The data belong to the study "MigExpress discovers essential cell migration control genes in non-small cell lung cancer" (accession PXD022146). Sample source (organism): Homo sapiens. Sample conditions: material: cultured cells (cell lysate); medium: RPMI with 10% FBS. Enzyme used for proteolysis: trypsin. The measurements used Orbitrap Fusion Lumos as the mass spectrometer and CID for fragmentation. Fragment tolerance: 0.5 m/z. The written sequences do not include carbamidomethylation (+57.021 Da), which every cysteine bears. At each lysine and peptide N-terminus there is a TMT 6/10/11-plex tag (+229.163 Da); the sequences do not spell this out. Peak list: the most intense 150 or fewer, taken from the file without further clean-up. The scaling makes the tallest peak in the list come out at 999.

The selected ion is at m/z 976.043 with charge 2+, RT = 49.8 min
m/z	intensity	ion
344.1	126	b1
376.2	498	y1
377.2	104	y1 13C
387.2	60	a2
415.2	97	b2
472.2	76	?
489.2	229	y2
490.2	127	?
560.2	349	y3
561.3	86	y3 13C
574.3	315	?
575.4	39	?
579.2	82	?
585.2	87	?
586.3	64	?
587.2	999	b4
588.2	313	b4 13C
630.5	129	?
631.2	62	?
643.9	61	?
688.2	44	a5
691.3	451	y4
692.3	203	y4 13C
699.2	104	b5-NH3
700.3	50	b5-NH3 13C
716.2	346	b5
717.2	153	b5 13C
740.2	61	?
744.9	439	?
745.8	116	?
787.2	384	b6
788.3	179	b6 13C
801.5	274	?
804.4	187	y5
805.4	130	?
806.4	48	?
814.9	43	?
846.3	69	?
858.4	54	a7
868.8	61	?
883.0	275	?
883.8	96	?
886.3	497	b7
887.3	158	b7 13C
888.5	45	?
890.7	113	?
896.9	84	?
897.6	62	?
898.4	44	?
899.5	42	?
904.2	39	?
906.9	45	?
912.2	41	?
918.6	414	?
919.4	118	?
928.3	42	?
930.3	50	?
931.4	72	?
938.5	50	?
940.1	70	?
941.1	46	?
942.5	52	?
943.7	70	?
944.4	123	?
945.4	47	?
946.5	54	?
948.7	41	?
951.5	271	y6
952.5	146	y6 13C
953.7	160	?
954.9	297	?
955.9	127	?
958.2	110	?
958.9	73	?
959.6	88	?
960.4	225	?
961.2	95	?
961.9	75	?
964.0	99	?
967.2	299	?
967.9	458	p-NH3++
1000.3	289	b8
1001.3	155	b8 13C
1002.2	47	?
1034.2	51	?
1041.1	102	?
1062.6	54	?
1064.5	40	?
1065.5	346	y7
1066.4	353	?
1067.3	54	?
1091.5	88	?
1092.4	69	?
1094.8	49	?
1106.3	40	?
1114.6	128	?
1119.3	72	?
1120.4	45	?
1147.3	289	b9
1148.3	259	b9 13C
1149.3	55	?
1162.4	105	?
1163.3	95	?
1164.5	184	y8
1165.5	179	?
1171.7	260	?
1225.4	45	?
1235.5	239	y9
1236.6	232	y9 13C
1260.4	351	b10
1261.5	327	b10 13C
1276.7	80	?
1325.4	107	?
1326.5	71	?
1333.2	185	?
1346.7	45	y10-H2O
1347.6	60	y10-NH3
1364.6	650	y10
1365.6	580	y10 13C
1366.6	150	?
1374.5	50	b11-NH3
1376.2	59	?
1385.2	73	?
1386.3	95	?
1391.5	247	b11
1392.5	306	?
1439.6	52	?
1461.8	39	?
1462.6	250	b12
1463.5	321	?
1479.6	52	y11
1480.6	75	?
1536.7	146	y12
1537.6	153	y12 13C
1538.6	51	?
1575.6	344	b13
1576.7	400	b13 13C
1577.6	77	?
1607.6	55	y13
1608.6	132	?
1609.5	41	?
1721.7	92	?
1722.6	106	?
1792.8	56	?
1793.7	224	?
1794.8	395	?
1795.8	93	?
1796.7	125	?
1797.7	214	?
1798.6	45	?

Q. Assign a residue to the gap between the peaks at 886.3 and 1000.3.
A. Gap: 114.0 | Match: asparagine (N) | Residue mass: 114.0

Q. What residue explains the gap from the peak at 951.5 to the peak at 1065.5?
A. For a gap of 114.0, the match is asparagine (N), with residue mass 114.0.

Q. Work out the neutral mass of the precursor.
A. Taking the proton mass 1.00728 off the m/z and then multiplying by 2 gives 1950.071 Da.

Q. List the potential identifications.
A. {"NAGDEAVNFIMAIK": 0.99}

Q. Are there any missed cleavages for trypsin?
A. No site was missed.